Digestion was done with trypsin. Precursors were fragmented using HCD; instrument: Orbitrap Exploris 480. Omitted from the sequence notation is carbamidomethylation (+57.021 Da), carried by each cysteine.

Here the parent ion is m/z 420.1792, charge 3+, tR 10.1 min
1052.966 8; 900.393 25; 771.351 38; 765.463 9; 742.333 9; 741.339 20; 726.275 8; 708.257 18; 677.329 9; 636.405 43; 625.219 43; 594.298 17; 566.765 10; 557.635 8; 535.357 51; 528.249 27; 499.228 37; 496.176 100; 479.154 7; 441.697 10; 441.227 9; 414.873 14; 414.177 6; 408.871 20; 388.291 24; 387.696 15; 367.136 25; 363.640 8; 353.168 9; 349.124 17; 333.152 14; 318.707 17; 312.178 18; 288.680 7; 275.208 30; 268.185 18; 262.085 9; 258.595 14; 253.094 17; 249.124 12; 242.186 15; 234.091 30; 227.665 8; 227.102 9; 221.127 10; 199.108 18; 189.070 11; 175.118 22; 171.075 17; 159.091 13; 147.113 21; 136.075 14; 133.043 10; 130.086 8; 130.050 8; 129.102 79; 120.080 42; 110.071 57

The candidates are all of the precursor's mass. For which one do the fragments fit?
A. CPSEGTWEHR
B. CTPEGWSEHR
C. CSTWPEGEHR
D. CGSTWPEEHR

Option B, CTPEGWSEHR. b and y ions matched to peaks: 3 for A, 7 for B, 4 for C and 3 for D.

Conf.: 99%
Labelled peaks:
H immonium: 110.071
y6: 771.351
y8^2: 499.228
a2: 234.091
y4: 528.249
y7: 900.393
y1: 175.118
y2: 312.178
y8^3: 333.152
W immonium: 159.091
y7-H2O^2: 441.697
a1: 133.043
b2: 262.085
prec-H2O^3: 414.177